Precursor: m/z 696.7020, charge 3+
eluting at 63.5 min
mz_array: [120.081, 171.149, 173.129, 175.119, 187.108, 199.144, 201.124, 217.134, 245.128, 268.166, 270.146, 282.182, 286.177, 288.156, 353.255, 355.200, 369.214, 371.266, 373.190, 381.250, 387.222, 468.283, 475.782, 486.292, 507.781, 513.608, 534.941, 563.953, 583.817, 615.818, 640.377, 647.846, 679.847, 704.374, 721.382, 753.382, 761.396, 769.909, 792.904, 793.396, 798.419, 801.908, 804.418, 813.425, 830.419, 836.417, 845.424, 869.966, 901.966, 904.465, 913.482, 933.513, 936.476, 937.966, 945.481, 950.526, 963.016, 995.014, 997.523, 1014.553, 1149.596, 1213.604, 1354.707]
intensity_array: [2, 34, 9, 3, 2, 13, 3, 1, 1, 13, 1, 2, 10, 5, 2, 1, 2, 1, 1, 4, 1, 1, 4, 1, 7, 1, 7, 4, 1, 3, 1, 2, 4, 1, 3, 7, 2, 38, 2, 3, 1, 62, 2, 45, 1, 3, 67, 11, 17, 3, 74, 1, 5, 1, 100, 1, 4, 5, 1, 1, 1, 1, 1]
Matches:
  VVSISPFQSEGPRPVM[Oxidation]VSR (99%)
Modified residues: oxidation on M16; Chemical formula: C91H150N26O28S; Precursor error: +0.4 ppm; Cleavages seen: 11 of 18; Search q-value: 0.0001; Protein's organism: Pisum sativum; Precursor neutral mass: 2087.084 Da
Identified fragments:
120.081 imm. F
171.149 a2
173.129 internal SI-28
175.119 y1
187.108 internal VS
199.144 b2
201.124 internal SI
245.128 y2-17
268.166 b3-18
270.146 internal SIS-18
286.177 b3
288.156 internal SIS
373.190 internal PFQ
381.250 b4-18
387.222 internal VSIS
468.283 b5-18
475.782 y9-64^2
486.292 b5
507.781 y9^2
583.817 y11-64^2
615.818 y11^2
640.377 y6-64
647.846 y12-64^2
679.847 y12^2
704.374 y6
721.382 y13-64^2
753.382 y13^2
769.909 y14-64^2
792.904 y14-18^2
793.396 y14-17^2
801.908 y14^2
813.425 y15-64^2
836.417 y15-18^2
845.424 y15^2
869.966 y16-64^2
901.966 y16^2
913.482 y17-64^2
936.476 y17-18^2
945.481 y17^2
963.016 y18-64^2
995.014 y18^2
997.523 y9-17
1014.553 y9
1213.604 y11-17

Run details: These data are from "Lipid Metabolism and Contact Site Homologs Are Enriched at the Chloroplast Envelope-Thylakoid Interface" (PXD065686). The specimen is from Lathyrus oleraceus. Pea chloroplasts were lysed, and membranes were separated on discontinuous then continuous sucrose gradients. Fractions were TCA-precipitated, gel-loaded and digested in-gel with trypsin. Peptides were run by nano-LC-MS/MS on a CSH C18 column with an Orbitrap Eclipse and searched with Mascot. The protein sample was treated with trypsin for digestion. The mass spectrometer was Orbitrap Eclipse.